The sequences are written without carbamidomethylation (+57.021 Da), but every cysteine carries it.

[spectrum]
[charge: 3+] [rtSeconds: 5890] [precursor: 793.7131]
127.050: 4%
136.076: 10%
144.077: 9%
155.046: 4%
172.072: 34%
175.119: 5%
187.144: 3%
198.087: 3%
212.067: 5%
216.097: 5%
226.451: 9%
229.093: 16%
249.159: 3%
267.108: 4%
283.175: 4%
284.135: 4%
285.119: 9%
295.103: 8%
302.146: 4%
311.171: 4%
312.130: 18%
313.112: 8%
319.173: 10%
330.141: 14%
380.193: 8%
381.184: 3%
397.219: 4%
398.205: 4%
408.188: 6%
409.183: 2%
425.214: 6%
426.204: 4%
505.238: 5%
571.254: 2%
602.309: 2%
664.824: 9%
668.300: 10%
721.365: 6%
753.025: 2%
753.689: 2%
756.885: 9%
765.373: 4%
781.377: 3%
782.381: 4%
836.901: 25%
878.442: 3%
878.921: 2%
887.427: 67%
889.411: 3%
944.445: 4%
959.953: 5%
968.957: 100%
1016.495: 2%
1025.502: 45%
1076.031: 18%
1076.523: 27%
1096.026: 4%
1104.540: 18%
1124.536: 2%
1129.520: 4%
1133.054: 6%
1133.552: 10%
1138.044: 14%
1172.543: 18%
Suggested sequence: NGGTLYTCALRPMYIYGEGSR
How sure: 0.99
Modified residues: only the fixed ones
Molecular formula: C103H159N29O32S2
Precursor mass error: +1.1 ppm
Taxon: Homo sapiens
Measured neutral mass: 2378.117 Da
Stretches of unproven order: P12-M13, G17-E18, G19-S20
Matched peaks: y1 175.119, y3 319.173, y5 505.238, y6 668.300, y7 781.377, y8 944.445, y10 1172.543, y11(2+) 664.824, y12(2+) 721.365, y13(2+) 756.885, y14(2+) 836.901, y15(2+) 887.427, y16(2+) 968.957, y17(2+) 1025.502, y18(2+) 1076.031, y19(2+) 1104.540, y20(2+) 1133.054, b2 172.072, b3 229.093, b4 330.141, y3-NH3 302.146, y4-NH3(2+) 216.097, y15-NH3(2+) 878.921, y16-H2O(2+) 959.953, y17-H2O(2+) 1016.495, y19-NH3(2+) 1096.026, y20-NH3(2+) 1124.536, b2-NH3 155.046, b3-NH3 212.067, b4-H2O 312.130, b4-NH3 313.112, b5-H2O 425.214, a2 144.077, Imm-Y 136.076, y20(2+) 13C 1133.552

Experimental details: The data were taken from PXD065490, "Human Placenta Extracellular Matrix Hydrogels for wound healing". Material from Homo sapiens was analysed. Sample conditions: material: decellularized placental extracellular matrix. The peptides come from proteins digested with trypsin. The instrument in this experiment was Orbitrap Exploris 480.